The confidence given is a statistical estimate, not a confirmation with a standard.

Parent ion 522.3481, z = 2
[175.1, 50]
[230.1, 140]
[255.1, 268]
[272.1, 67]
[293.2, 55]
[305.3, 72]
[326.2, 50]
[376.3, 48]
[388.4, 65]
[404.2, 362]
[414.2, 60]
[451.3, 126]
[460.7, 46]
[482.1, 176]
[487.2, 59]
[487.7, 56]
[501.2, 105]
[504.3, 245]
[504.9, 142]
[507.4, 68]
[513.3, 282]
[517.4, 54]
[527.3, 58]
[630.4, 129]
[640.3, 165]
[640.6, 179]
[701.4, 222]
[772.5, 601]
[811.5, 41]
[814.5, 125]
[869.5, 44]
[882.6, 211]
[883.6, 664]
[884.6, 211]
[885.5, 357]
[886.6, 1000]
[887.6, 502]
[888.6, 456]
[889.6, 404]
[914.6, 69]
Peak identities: [(175.1, "y(1)"), (272.1, "y(2)"), (414.2, "y(4)"), (527.3, "y(5)"), (640.3, "y(6)"), (404.2, "b(1)"), (517.4, "b(2)"), (630.4, "b(3)"), (701.4, "b(4)"), (772.5, "b(5)"), (869.5, "b(6)"), (255.1, "y(2)-17"), (326.2, "y(3)-17"), (376.3, "a(1)"), (513.3, "prec-18(2+)")]
Putative IDs:
* [TMTpro]-VLLAAPR - 99%
Modified residues: a TMTpro tag on the N-terminus
Formula: C42[13C]7H87N11[15N]2O11
Calculated monoisotopic mass: 1042.6824 Da
Error: -0.7 ppm
Intensity explained: 31%
Bonds covered: 6 of 6
From protein: 4-hydroxy-3-methylbut-2-enyl diphosphate reductase (ispH, A0ABY3WH64)
Protein's organism: Streptomyces formicae
Observed mass: 1042.682 Da
Residues whose order the peaks leave open: none

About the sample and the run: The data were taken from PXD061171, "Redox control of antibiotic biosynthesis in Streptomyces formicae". Organism of origin: Streptomyces formicae. Protease: trypsin. Spectra from Orbitrap Eclipse, fragmentation method CID. Fragment tolerance: 0.5 m/z.